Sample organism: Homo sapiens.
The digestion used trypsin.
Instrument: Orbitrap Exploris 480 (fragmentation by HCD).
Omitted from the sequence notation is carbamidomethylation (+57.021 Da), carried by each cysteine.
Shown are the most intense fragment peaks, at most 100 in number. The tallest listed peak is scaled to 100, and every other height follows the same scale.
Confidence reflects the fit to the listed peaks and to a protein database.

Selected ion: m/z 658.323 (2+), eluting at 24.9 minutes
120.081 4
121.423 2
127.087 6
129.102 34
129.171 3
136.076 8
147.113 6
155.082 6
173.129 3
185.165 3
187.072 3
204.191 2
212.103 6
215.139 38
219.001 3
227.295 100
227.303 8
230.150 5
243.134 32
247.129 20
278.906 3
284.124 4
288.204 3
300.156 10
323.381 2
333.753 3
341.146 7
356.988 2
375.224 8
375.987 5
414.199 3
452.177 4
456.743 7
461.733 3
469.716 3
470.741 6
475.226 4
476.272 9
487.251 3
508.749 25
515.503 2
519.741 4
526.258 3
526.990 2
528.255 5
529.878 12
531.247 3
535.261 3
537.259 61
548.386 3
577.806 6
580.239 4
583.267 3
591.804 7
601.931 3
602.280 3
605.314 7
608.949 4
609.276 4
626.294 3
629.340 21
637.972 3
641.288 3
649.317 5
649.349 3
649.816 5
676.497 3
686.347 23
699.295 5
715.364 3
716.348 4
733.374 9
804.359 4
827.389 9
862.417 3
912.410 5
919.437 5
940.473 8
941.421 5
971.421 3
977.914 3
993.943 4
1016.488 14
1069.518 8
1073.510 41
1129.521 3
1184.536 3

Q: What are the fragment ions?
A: internal GP-CO (127.087), internal GP (155.082), internal EG (187.072), internal GPG (212.103), a2+ (215.139), internal TK (230.150), b2+ (243.134), y2+ (247.129), internal EGP (284.124), b3+ (300.156), internal EGPG (341.146), y3+ (375.224), y4+ (476.272), internal QETK (487.251), y9++ (508.749), b10-H2O++ (526.258), y10-H2O++ (528.255), b10++ (535.261), y10++ (537.259), b6+ (583.267), b11++ (591.804), y5+ (605.314), prec-H2O++ (649.317), prec-H2O++ 13C (649.816), y6-H2O+ (715.364), y6-NH3+ (716.348), y6+ (733.374), y7+ (862.417), y8+ (919.437), b9+ (941.421), y9+ (1016.488), b10+ (1069.518), y10+ (1073.510), y11-H2O+ (1184.536)

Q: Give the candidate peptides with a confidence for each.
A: LEGPGEQETKLD
Confidence in the match: confident, 99%
Not ruled out: none found

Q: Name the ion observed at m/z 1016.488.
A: m/z: 1016.488 | Ion: y9+ | Description: the last 9 residues (PGEQETKLD), charge 1+

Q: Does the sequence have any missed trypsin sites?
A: 1 skipped, after K10.